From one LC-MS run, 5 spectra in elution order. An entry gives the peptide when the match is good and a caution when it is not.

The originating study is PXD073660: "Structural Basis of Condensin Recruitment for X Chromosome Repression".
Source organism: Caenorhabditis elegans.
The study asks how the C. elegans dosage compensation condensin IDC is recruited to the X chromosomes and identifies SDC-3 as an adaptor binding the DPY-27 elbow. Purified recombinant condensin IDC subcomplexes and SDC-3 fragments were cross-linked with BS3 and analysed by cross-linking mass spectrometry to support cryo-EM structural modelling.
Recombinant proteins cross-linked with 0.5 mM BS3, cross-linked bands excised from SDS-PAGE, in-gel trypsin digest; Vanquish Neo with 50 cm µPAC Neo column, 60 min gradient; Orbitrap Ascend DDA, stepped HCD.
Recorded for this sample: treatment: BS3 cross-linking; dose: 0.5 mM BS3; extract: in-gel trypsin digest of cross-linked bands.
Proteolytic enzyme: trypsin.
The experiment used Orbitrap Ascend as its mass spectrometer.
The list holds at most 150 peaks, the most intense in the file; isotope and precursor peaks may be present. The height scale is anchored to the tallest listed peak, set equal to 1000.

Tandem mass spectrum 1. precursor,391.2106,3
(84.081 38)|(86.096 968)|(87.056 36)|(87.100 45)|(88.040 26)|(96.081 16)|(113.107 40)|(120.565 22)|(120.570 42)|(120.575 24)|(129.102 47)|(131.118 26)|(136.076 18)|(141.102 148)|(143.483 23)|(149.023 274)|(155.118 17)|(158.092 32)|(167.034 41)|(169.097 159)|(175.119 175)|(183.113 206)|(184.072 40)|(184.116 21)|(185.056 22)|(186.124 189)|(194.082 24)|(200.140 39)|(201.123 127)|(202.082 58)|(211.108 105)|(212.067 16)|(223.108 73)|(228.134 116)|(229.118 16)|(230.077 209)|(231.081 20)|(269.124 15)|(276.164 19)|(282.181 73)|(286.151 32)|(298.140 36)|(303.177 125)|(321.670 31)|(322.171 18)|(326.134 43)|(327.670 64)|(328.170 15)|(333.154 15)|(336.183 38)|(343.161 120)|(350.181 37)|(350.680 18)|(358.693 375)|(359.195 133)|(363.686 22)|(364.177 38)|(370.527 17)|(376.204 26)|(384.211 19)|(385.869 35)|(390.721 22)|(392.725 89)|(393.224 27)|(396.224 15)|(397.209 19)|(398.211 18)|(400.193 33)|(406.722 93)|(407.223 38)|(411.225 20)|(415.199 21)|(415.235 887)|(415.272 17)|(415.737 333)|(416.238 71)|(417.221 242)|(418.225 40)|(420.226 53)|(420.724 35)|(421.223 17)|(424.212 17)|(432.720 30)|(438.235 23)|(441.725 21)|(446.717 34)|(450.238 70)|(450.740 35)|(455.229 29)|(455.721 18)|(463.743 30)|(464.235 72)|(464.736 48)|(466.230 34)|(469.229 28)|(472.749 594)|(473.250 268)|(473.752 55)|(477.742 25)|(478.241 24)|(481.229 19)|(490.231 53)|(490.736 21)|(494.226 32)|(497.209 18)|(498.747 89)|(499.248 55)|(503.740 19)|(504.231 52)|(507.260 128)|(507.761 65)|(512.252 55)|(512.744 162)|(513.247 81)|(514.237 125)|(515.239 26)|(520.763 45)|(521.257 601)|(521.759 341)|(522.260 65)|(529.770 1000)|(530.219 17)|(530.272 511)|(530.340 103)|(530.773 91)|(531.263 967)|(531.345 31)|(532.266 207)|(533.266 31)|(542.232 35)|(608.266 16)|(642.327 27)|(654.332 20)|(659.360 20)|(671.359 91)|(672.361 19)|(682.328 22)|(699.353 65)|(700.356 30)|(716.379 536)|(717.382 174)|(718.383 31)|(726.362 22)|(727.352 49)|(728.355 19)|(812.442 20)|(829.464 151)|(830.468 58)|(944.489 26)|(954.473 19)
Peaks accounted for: imm. L/I at 86.096; imm. N at 87.056; imm. L/I iso1 at 87.100; imm. D at 88.040; y_1-NH3 at 158.092; y_1 at 175.119; a_2 at 200.140; int DL-CO at 201.123; int ND-CO at 202.082; b_2-NH3 at 211.108; b_2 at 228.134; int DL at 229.118; int ND at 230.077; int ND iso1 at 231.081; y_2-NH3 at 286.151; y_2 at 303.177; b_3-NH3 at 326.134; b_3 at 343.161; y_5-NH3++ at 350.181; y_5-NH3++ iso1 at 350.680; y_5++ at 358.693; y_5++ iso1 at 359.195; y_3-NH3 at 400.193; y_6-NH3++ at 406.722; y_6-NH3++ iso1 at 407.223; y_6++ at 415.235; y_6++ iso1 at 415.737; y_6++ iso2 at 416.238; y_3 at 417.221; y_3 iso1 at 418.225; b_4-H2O at 438.235; y_7-H2O++ at 463.743; y_7-NH3++ at 464.235; y_7-NH3++ iso1 at 464.736; y_7++ at 472.749; y_7++ iso1 at 473.250; y_7++ iso2 at 473.752; y_4-NH3 at 514.237; y_4-NH3 iso1 at 515.239; y_8-H2O++ at 520.763; y_8-NH3++ at 521.257; y_8-NH3++ iso1 at 521.759; y_8-NH3++ iso2 at 522.260; y_8++ at 529.770; y_8++ iso1 at 530.272; y_8++ iso2 at 530.773; y_4 at 531.263; y_4 iso1 at 532.266; y_4 iso2 at 533.266; y_5-NH3 at 699.353; y_5-NH3 iso1 at 700.356; y_5 at 716.379; y_5 iso1 at 717.382; y_5 iso2 at 718.383; y_6-NH3 at 812.442; y_6 at 829.464; y_6 iso1 at 830.468; y_7 at 944.489
Best hit: LNDLK(cam)NNQR (prob. 90%)
Chemical formula: C47H82N18O17; Theoretical neutral mass: 1170.6105 Da; Backbone bonds with an ion: 8 of 8; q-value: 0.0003; Observed mass: 1170.610 Da; Order taken from the database: none

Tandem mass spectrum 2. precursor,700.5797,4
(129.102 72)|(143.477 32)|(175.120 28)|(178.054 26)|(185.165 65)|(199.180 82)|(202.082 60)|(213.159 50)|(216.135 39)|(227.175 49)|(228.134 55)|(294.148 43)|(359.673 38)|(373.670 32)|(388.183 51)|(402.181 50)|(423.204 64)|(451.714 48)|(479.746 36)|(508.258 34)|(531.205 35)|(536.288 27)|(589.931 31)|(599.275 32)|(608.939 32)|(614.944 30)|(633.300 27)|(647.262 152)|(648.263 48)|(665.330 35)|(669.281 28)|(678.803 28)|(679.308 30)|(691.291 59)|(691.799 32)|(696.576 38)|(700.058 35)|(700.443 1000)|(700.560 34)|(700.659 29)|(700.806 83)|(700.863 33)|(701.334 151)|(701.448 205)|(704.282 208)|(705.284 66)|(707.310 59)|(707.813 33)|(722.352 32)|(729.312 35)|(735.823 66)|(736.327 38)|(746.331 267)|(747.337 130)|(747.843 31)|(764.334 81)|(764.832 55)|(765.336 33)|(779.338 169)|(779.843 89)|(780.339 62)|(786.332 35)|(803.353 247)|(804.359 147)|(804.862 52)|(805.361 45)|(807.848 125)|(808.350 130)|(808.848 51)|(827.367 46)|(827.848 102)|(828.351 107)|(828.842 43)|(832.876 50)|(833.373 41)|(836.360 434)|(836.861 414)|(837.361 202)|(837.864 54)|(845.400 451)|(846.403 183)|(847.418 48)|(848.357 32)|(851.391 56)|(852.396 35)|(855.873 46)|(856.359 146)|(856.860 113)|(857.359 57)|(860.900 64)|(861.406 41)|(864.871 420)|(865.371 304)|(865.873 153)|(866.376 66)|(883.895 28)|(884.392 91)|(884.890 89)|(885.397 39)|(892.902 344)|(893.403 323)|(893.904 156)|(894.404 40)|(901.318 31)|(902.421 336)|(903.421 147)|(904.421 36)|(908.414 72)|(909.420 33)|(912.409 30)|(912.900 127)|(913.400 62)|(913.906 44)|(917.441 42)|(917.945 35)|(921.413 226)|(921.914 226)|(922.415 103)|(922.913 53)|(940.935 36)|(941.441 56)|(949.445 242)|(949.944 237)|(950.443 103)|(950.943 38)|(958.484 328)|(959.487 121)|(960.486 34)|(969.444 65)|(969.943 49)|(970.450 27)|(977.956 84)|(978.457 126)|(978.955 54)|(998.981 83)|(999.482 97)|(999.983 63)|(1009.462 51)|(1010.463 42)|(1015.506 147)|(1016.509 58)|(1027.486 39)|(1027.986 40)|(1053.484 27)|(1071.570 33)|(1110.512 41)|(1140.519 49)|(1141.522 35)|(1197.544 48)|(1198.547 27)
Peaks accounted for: y_1-H2O at 129.102; int VI-CO at 185.165; int IL-CO at 199.180; int SN at 202.082; int VI at 213.159; b_2 at 216.135; int IL at 227.175; int LN at 228.134; y_2 at 294.148; b_7++ at 373.670; b_8++ at 423.204; b_9++ at 479.746; b_10++ at 536.288; y_10++ at 599.275; b_6 at 647.262; b_6 iso1 at 648.263; y_12++ at 707.310; y_12++ iso1 at 707.813; y_5 at 722.352; b_7-NH3 at 729.312; b_7 at 746.331; b_7 iso1 at 747.337; y_13++ at 764.334; y_13++ iso1 at 764.832; y_13++ iso2 at 765.336; y_14++ at 807.848; y_14++ iso1 at 808.350; y_14++ iso2 at 808.848; y_15-CH4SO++ at 832.876; y_15-CH4SO++ iso1 at 833.373; b_8 at 845.400; b_8 iso1 at 846.403; y_6 at 851.391; y_6 iso1 at 852.396; y_15-H2O++ at 855.873; y_15-NH3++ at 856.359; y_15-NH3++ iso1 at 856.860; y_15-NH3++ iso2 at 857.359; y_15++ at 864.871; y_15++ iso1 at 865.371; y_15++ iso2 at 865.873; y_15++ iso3 at 866.376; y_7 at 908.414; y_7 iso1 at 909.420; y_16-H2O++ at 912.409; y_16-NH3++ at 912.900; y_16-NH3++ iso1 at 913.400; y_16-NH3++ iso2 at 913.906; y_16++ at 921.413; y_16++ iso1 at 921.914; y_16++ iso2 at 922.415; y_16++ iso3 at 922.913; b_9 at 958.484; b_9 iso1 at 959.487; b_9 iso2 at 960.486; y_17-NH3++ at 969.444; y_17-NH3++ iso1 at 969.943; y_17-NH3++ iso2 at 970.450; y_17++ at 977.956; y_17++ iso1 at 978.457; y_17++ iso2 at 978.955; y_8 at 1009.462; y_8 iso1 at 1010.463; y_18++ at 1027.486; y_18++ iso1 at 1027.986; b_10 at 1071.570; y_9 at 1110.512; y_10 at 1197.544; y_10 iso1 at 1198.547
Best hit: SKDSNDVVILNSNSESTTGEENK(cam)M(ox)K (prob. 45%) / SKDSNDVVILNSNSESTTGE(cam)ENKM(ox)K (prob. 15%) / SKDSNDVVILNSNSESTTGEE(cam)NKM(ox)K (prob. 15%)
The doubt is over which residue is modified.
Observed mass: 2798.290 Da

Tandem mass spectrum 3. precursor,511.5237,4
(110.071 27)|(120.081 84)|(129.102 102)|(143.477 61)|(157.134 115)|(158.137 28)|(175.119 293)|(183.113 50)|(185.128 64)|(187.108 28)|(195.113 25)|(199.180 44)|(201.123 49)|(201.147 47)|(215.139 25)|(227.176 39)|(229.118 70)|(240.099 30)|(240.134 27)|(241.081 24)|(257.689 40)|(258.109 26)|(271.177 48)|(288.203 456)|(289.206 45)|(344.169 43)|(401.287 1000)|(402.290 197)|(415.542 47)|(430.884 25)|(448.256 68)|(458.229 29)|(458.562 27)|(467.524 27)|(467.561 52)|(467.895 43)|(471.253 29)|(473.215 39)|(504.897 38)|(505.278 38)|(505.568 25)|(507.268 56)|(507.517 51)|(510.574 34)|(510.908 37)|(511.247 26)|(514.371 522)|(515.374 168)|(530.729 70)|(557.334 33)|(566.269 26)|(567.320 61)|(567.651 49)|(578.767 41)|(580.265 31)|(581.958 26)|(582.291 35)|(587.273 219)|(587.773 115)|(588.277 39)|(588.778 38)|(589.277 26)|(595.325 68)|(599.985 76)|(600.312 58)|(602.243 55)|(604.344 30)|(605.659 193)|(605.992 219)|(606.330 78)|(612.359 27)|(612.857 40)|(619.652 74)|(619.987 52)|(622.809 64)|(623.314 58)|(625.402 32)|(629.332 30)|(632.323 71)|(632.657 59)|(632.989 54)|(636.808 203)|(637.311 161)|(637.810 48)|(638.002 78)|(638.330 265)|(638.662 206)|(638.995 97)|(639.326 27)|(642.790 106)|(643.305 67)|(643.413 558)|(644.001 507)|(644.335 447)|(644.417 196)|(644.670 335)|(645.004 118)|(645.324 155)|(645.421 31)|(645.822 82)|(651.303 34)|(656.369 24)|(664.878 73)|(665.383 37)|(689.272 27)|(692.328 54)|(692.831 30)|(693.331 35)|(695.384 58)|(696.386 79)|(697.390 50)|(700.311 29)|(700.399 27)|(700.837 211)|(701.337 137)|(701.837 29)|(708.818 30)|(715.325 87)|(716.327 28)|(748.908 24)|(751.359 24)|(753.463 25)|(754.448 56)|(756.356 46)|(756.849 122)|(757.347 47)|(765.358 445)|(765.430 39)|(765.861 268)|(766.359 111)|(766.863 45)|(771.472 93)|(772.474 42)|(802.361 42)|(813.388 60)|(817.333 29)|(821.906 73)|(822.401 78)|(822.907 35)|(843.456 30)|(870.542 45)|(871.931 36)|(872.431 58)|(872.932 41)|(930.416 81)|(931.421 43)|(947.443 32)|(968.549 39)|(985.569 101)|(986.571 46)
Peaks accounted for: y_1 at 175.119; int LL-CO at 199.180; a_2 at 201.123; y_3++ at 201.147; int LL at 227.176; b_2 at 229.118; int QE-H2O at 240.099; y_4++ at 257.689; int QE at 258.109; y_2-NH3 at 271.177; y_2 at 288.203; y_2 iso1 at 289.206; y_3 at 401.287; y_3 iso1 at 402.290; b_12+++ at 467.561; b_12+++ iso1 at 467.895; int QKDV at 471.253; precursor-NH3++++ at 507.268; precursor-NH3++++ iso1 at 507.517; y_4 at 514.371; y_4 iso1 at 515.374; y_9++ at 557.334; y_14+++ at 567.320; y_14+++ iso1 at 567.651; b_10++ at 587.273; b_10++ iso1 at 587.773; b_10++ iso2 at 588.277; b_10++ iso3 at 588.778; y_15+++ at 605.659; y_15+++ iso1 at 605.992; y_15+++ iso2 at 606.330; y_10-H2O++ at 612.359; y_10-NH3++ at 612.857; y_5-H2O at 625.402; b_11++ at 636.808; b_11++ iso1 at 637.311; b_11++ iso2 at 637.810; y_5 at 643.413; y_16+++ at 644.001; y_16+++ iso1 at 644.335; y_5 iso1 at 644.417; y_16+++ iso2 at 644.670; y_16+++ iso3 at 645.004; y_11-NH3++ at 656.369; y_11++ at 664.878; y_11++ iso1 at 665.383; b_12-NH3++ at 692.328; b_12-NH3++ iso1 at 692.831; b_12-NH3++ iso2 at 693.331; y_12++ at 700.399; b_12++ at 700.837; b_12++ iso1 at 701.337; b_12++ iso2 at 701.837; b_6 at 715.325; b_6 iso1 at 716.327; y_13-H2O++ at 748.908; y_6-H2O at 753.463; y_6-NH3 at 754.448; b_13-H2O++ at 756.356; b_13-NH3++ at 756.849; b_13-NH3++ iso1 at 757.347; b_13++ at 765.358; b_13++ iso1 at 765.861; b_13++ iso2 at 766.359; b_13++ iso3 at 766.863; y_6 at 771.472; y_6 iso1 at 772.474; b_7 at 802.361; b_14-NH3++ at 813.388; b_14++ at 821.906; b_14++ iso1 at 822.401; b_14++ iso2 at 822.907; y_7 at 870.542; b_8 at 930.416; b_8 iso1 at 931.421; y_8-NH3 at 968.549; y_8 at 985.569; y_8 iso1 at 986.571
Best hit: IDDK(cam)DASQKDVQELLLR (prob. 35%) / IDDKD(cam)ASQKDVQELLLR (prob. 15%) / IDD(cam)KDASQKDVQELLLR (prob. 15%) / (cam)-IDDKDASQKDVQELLLR (prob. 10%)
The doubt is over which residue is modified.
Observed mass: 2042.066 Da

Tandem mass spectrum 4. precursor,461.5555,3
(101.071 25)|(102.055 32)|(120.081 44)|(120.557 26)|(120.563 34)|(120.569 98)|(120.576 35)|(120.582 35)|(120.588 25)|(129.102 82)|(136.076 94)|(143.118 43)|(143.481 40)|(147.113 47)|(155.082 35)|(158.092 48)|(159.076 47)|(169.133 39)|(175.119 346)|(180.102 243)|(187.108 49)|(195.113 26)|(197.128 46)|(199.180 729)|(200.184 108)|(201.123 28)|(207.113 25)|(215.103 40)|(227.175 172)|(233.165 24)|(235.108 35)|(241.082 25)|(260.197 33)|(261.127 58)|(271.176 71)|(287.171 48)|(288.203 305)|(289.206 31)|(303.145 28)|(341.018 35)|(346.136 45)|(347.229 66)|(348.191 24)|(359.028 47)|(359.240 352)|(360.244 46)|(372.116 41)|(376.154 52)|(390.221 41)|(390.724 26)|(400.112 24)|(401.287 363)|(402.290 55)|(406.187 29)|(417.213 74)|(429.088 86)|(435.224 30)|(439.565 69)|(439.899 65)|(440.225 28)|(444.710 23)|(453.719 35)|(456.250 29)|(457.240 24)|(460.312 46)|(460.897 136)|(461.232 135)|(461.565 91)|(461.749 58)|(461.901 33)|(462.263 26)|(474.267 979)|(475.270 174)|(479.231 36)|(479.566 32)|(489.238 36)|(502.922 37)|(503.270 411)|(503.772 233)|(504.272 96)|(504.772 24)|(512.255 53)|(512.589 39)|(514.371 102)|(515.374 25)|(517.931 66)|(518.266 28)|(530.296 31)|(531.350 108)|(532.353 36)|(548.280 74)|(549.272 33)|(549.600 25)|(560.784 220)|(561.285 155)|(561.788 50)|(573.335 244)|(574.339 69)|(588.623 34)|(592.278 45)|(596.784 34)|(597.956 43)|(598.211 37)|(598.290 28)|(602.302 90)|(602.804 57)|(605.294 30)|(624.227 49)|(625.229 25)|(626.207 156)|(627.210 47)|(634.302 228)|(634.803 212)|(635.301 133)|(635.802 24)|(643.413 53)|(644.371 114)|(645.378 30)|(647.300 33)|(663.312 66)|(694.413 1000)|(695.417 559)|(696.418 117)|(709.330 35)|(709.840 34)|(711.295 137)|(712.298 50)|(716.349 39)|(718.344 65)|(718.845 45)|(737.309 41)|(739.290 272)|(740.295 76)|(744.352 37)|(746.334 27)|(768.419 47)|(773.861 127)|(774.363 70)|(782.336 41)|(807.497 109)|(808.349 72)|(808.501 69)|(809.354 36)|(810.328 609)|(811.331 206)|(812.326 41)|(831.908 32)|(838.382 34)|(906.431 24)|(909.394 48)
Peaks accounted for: imm. E at 102.055; y_1-NH3 at 158.092; y_1 at 175.119; b_2-CH4SO at 197.128; b_2 at 261.127; y_2-NH3 at 271.176; y_5++ at 287.171; y_2 at 288.203; y_2 iso1 at 289.206; y_3 at 359.240; y_3 iso1 at 360.244; a_3 at 372.116; b_3 at 400.112; precursor-CH4SO+++ at 440.225; y_4-NH3 at 457.240; y_4 at 474.267; y_4 iso1 at 475.270; y_5 at 573.335; y_5 iso1 at 574.339; a_5 at 598.211; b_5 at 626.207; b_5 iso1 at 627.210; y_6 at 644.371; y_6 iso1 at 645.378; a_6 at 711.295; a_6 iso1 at 712.298; b_6 at 739.290; b_6 iso1 at 740.295; b_7-CH4SO at 746.334; a_7 at 782.336; b_7 at 810.328; b_7 iso1 at 811.331; b_8 at 909.394
Best hit: LM(ox)DPELAVDALR with an aluminium ion in place of three protons (+23.958 Da); the site is not settled (prob. 90%)
Observed mass: 1381.645 Da

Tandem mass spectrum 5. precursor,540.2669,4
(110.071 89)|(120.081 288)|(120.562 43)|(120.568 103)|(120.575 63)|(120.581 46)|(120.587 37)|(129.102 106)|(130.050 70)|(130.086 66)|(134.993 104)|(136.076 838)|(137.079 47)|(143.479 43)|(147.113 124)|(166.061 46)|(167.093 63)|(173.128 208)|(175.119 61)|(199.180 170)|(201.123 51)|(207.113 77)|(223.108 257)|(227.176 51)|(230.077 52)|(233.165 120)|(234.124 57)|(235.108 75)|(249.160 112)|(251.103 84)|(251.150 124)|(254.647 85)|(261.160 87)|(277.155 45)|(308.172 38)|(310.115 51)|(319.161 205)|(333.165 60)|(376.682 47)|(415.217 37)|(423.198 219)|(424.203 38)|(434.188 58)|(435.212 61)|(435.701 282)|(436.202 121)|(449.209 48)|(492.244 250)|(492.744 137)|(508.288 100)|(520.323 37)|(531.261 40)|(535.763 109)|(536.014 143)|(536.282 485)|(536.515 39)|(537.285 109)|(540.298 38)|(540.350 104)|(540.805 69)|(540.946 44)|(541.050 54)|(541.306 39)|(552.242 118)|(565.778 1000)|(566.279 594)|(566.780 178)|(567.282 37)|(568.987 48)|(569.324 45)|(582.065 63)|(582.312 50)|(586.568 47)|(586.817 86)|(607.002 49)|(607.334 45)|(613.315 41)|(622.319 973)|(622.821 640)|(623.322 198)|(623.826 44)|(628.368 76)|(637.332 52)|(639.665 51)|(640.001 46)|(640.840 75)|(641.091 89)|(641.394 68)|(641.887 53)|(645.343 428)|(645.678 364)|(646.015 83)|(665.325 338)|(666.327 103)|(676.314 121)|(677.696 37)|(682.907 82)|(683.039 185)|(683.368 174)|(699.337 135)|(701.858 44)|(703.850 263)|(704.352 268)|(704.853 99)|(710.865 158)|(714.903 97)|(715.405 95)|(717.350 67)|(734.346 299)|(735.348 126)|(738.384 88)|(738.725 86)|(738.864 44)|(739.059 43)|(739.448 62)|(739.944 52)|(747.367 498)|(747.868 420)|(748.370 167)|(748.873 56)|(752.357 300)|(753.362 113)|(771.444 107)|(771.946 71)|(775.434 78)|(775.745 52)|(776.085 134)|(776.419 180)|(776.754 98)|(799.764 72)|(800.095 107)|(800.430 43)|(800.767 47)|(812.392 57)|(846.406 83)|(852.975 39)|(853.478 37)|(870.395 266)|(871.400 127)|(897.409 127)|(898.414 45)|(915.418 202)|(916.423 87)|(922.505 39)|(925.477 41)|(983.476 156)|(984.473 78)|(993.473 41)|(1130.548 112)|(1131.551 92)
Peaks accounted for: imm. H at 110.071; imm. F at 120.081; y_1-H2O at 129.102; y_1-NH3 at 130.086; imm. Y at 136.076; imm. Y iso1 at 137.079; y_1 at 147.113; int SY-CO at 223.108; int IF-CO at 233.165; int YI-CO at 249.160; int SY at 251.103; b_2 at 251.150; int IF at 261.160; int YI at 277.155; b_3 at 308.172; int HGD at 310.115; y_3 at 319.161; b_6++ at 333.165; b_7++ at 376.682; y_10+++ at 415.217; b_4 at 423.198; b_4 iso1 at 424.203; y_4 at 434.188; y_7++ at 435.701; y_7++ iso1 at 436.202; b_8-H2O++ at 449.209; y_8++ at 492.244; y_8++ iso1 at 492.744; a_5 at 508.288; precursor-H2O++++ at 535.763; precursor-NH3++++ at 536.014; b_5 at 536.282; b_5 iso1 at 537.285; int H(cam)ELD at 552.242; y_9++ at 565.778; y_9++ iso1 at 566.279; y_9++ iso2 at 566.780; y_9++ iso3 at 567.282; y_10-H2O++ at 613.315; y_10++ at 622.319; y_10++ iso1 at 622.821; y_10++ iso2 at 623.322; y_10++ iso3 at 623.826; a_6 at 637.332; b_6 at 665.325; b_6 iso1 at 666.327; y_6 at 676.314; y_11++ at 703.850; y_11++ iso1 at 704.352; y_11++ iso2 at 704.853; b_7-H2O at 734.346; b_7-H2O iso1 at 735.348; y_12++ at 747.367; y_12++ iso1 at 747.868; y_12++ iso2 at 748.370; y_12++ iso3 at 748.873; b_7 at 752.357; b_7 iso1 at 753.362; y_7 at 870.395; y_7 iso1 at 871.400; b_8-H2O at 897.409; b_8-H2O iso1 at 898.414; b_8 at 915.418; b_8 iso1 at 916.423; y_8 at 983.476; y_8 iso1 at 984.473; y_9 at 1130.548; y_9 iso1 at 1131.551
Best hit: IHGDLESYIFLH(cam)ELDGDK (prob. 75%)
Observed mass: 2157.038 Da